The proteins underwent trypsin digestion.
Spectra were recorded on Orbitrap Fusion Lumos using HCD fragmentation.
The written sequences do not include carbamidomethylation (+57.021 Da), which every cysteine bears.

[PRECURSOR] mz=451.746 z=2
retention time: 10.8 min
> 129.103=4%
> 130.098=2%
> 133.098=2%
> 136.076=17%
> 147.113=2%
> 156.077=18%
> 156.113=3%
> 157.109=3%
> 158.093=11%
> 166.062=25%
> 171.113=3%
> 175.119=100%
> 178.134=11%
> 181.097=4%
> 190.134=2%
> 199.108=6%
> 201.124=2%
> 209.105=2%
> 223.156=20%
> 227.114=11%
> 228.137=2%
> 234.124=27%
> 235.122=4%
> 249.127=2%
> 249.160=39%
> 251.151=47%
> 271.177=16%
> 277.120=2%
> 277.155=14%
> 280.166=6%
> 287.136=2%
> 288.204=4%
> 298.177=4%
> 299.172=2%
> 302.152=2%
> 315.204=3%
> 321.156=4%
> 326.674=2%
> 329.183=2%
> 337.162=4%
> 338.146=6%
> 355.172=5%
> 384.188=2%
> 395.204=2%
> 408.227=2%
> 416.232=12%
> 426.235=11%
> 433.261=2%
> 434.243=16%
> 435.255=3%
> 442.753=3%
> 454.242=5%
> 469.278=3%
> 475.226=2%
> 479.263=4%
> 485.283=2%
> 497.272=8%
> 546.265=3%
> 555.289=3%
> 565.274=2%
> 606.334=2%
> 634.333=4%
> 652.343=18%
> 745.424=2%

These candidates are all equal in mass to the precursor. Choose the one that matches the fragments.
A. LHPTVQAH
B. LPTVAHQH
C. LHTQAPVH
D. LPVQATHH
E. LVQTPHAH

A - LHPTVQAH.

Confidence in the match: 99%
Fragment matches: y1+ (156.08), y2-H2O+ (209.11), a2+ (223.16), y2+ (227.11), b2+ (251.15), int. PTV-H2O (280.17), int. PTV (298.18), int. VQA (299.17), y6++ (326.67), int. TVQ (329.18), y3-H2O+ (337.16), y3-NH3+ (338.15), y3+ (355.17), y7++ (395.20), int. PTVQ (426.24), y4+ (454.24), int. PTVQA (497.27), y5+ (555.29), y6-H2O+ (634.33), y6+ (652.34)